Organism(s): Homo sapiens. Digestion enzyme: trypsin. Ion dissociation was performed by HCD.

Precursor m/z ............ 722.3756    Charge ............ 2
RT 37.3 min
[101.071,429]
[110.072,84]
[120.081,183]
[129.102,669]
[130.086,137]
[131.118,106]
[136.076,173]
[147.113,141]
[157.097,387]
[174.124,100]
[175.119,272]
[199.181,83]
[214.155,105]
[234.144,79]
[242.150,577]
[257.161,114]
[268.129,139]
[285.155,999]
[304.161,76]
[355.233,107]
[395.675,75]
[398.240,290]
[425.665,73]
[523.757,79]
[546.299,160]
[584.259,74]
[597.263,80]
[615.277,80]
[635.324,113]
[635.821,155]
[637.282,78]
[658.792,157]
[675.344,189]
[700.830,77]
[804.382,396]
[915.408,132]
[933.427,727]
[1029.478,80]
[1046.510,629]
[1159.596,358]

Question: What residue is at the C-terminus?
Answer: R, that is, arginine.

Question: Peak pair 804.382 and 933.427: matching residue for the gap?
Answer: The difference is 129.045, which corresponds to glutamate (E), residue mass 129.043.

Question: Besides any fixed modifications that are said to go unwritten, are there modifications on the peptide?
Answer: Modified: yes (carbamylation on the N-terminus).

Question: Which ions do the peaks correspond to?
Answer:
- imm. Q, 101.07
- a1, 129.10
- b1, 157.10
- y1, 175.12
- int. QL-CO, 214.16
- int. QL, 242.15
- a2, 257.16
- b2-NH3, 268.13
- b2, 285.16
- y2, 304.16
- int. QLL, 355.23
- b3, 398.24
- y8++, 523.76
- y4, 546.30
- b10++, 635.32
- y10-NH3++, 635.82
- y5, 675.34
- y6, 804.38
- y7, 933.43
- y8-NH3, 1029.48
- y8, 1046.51
- y9, 1159.60

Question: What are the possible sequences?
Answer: (carb)-LQLLEEENKER
Match confidence: 0.99

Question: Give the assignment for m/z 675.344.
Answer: m/z 675.344: y5, the last 5 residues (ENKER), charge 1+.